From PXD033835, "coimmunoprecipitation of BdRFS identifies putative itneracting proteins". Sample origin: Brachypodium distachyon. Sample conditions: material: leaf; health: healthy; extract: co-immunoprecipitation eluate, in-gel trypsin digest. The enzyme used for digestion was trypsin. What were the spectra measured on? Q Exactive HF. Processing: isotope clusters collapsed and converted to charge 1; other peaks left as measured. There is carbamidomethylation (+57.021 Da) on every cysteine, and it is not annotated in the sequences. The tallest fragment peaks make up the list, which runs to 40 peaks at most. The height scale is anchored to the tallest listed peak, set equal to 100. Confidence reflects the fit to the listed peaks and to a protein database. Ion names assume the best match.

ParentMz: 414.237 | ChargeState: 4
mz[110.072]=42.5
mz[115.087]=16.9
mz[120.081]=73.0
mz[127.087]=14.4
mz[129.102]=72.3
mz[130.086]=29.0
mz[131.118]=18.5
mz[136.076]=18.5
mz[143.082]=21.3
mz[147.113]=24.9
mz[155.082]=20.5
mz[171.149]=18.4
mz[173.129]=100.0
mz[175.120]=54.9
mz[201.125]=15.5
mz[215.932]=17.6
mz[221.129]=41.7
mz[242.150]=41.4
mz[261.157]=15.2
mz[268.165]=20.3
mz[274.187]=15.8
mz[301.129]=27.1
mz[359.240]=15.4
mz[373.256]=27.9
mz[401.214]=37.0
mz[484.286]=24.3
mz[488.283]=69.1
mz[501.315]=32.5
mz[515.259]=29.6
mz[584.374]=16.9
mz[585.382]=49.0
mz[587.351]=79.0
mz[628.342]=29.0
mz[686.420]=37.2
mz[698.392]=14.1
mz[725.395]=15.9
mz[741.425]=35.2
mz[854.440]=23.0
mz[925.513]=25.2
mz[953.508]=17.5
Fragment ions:
  175.120 y1 +R
  274.187 y2 +V
  373.256 y3 +V
  501.315 y4 +Q
  201.125 b2 +SI
  925.513 b8
  484.286 y4-NH3
  173.129 a2
  515.259 int(RKDD)
  725.395 int(PIRKDD)
Rank 1: SIPIRKDDEVQVVR (90%)
PTMs: none
Chemical formula: C71H124N22O23
Calculated mass: 1652.9210 Da
Matched intensity: 26%
Protein match: KOW domain-containing protein (LOC100826639, I1HD20)
Position in protein: 46-59
Protein's organism: Brachypodium distachyon